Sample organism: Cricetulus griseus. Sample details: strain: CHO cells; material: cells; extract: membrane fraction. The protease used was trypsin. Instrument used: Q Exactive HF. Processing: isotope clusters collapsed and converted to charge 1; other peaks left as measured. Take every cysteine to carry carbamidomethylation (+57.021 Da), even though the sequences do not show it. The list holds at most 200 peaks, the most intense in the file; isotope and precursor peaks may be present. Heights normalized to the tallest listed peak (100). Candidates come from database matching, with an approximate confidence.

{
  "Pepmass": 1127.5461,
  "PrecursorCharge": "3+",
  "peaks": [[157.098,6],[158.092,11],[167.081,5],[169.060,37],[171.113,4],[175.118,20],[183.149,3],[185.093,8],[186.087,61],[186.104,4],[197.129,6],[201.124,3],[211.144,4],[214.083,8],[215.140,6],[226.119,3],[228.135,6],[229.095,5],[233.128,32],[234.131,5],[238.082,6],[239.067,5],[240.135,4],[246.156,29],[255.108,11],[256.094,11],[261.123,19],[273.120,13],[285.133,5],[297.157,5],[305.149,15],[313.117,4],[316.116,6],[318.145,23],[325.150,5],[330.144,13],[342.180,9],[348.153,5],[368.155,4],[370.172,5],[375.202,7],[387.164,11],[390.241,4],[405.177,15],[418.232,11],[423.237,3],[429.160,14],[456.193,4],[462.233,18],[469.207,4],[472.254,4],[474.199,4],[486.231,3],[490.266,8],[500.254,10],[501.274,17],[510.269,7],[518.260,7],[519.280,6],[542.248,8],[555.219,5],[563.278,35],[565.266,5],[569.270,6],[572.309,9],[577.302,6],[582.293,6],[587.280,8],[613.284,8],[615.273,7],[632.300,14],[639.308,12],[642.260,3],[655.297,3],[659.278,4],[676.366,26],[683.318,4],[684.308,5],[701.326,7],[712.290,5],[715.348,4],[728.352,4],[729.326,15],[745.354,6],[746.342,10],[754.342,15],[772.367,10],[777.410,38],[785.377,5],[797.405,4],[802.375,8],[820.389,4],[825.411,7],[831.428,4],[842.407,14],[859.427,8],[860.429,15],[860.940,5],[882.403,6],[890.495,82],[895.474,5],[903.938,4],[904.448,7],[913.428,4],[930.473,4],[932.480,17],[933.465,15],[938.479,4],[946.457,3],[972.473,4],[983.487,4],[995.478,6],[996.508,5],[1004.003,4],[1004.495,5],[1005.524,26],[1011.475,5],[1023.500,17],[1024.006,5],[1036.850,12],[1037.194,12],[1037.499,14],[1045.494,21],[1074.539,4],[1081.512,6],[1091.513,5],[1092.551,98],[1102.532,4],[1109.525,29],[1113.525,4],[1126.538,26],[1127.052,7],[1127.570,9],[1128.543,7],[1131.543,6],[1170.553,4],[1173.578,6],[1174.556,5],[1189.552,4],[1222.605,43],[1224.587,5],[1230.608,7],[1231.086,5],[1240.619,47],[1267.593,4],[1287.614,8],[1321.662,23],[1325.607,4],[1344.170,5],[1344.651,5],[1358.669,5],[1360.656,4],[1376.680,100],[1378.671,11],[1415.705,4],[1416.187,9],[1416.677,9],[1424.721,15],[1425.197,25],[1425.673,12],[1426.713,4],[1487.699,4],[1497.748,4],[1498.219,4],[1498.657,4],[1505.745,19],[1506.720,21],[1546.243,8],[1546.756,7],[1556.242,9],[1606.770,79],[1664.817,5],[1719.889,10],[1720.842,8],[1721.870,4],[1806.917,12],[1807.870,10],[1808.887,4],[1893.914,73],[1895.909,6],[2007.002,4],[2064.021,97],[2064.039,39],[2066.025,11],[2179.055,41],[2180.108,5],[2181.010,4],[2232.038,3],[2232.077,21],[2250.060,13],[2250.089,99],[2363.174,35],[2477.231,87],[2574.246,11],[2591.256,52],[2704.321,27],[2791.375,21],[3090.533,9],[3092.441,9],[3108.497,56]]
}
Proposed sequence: NASPYGSLNNIADGLSSLTEHFSDLTLTSEAR (firm)
Chemical formula: C144H226N40O54 | Calculated mass: 3379.6168 Da | Cleavages seen: 29 of 31 | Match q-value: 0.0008 | Observed mass: 3379.616 Da
Peak labels:
- int(SP-CO), 157.098
- a2, 158.092
- int(SP-H2O), 167.081
- b2-NH3, 169.060
- int(GL), 171.113
- y1, 175.118
- int(SP), 185.093
- b2, 186.087
- int(LT-H2O), 197.129
- int(SL), 201.124
- int(LT), 215.140
- int(LN), 228.135
- int(NN), 229.095
- int(PY-CO), 233.128
- int(PY-CO) M+1, 234.131
- y2, 246.156
- b3-H2O, 255.108
- b3-NH3, 256.094
- int(PY), 261.123
- b3, 273.120
- int(HF), 285.133
- int(PYG), 318.145
- int(SPY-H2O), 330.144
- a4, 342.180
- int(SPY), 348.153
- int(TEH), 368.155
- b4, 370.172
- y3, 375.202
- int(SPYG), 405.177
- y4, 462.233
- int(PYGSL), 518.260
- y5, 563.278
- int(PYGSLN), 632.300
- b7-H2O, 659.278
- y6, 676.366
- b8-H2O, 772.367
- y7, 777.410
- y15++, 860.429
- y8, 890.495
- y16++, 903.938
- y16++ M+1, 904.448
- y18-NH3++, 995.478
- y18++, 1004.003
- y9, 1005.524
- y19-H2O++, 1023.500
- y19-H2O++ M+1, 1024.006
- y29+++, 1036.850
- y10-H2O, 1074.539
- y20-NH3++, 1081.512
- y10, 1092.551
- b11-H2O, 1113.525
- b11, 1131.543
- y22-NH3++, 1173.578
- y11-NH3, 1222.605
- y23-NH3++, 1230.608
- y24-NH3++, 1287.614
- y25-NH3++, 1344.170
- y12-H2O, 1358.669
- y12, 1376.680
- y27-H2O++, 1415.705
- y27-NH3++, 1416.187
- y27-NH3++ M+1, 1416.677
- y27++, 1424.721
- b15, 1487.699
- y13, 1505.745
- y29-NH3++, 1546.243
- y29-NH3++ M+1, 1546.756
- y14, 1606.770
- y17, 1893.914
- y18, 2007.002
- y19, 2064.021
- y20, 2179.055
- y21-H2O, 2232.077
- y21, 2250.089
- y22, 2363.174
- y23, 2477.231
- y24-NH3, 2574.246
- y24, 2591.256
- y25, 2704.321
- y26, 2791.375
- y29-H2O, 3090.533
- y29, 3108.497